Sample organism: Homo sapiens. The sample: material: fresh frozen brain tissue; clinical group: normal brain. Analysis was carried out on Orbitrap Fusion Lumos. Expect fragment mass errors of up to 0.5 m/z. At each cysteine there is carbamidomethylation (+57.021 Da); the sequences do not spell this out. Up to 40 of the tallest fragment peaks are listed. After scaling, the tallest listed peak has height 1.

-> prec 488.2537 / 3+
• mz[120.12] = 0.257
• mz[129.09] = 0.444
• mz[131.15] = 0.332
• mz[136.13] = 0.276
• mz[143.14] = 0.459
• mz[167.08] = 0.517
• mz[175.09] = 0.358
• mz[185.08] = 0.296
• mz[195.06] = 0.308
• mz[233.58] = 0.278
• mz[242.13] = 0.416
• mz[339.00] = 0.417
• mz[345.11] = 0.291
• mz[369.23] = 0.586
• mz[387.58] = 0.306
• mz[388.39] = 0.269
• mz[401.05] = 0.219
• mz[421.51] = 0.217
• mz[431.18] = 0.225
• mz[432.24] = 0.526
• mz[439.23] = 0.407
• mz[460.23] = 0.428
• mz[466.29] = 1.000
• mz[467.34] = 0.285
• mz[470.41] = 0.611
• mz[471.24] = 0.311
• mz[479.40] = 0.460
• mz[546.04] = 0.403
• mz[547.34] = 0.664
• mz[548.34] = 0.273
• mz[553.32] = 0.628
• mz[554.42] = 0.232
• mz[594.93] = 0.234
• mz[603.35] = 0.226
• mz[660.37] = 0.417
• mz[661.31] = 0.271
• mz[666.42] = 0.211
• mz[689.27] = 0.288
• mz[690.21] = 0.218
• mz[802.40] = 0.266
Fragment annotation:
175.09 y1 +R
369.23 y3 +PP
185.08 y3++
466.29 y4 +P
233.58 y4++
553.32 y5 +S
666.42 y6 +L
431.18 y8++ +PP
479.40 y9++ +P
242.13 b2 +LQ
603.35 b5 +PS[Phospho]P
547.34 b11-H3PO4++
467.34 y4 M+1
554.42 y5 M+1
Putative IDs:
1. LQPS[Phospho]PPPLSPPPR: 0.98
Chemical formula: C64H104N17O20P
Theoretical neutral mass: 1461.7381 Da
Precursor mass error: +0.8 ppm
Share of listed intensity explained: 40%
Bond coverage: 8 of 12
Protein's organism: Homo sapiens
Neutral mass: 1461.739 Da
Order taken from the database: L1-Q2, P3-S4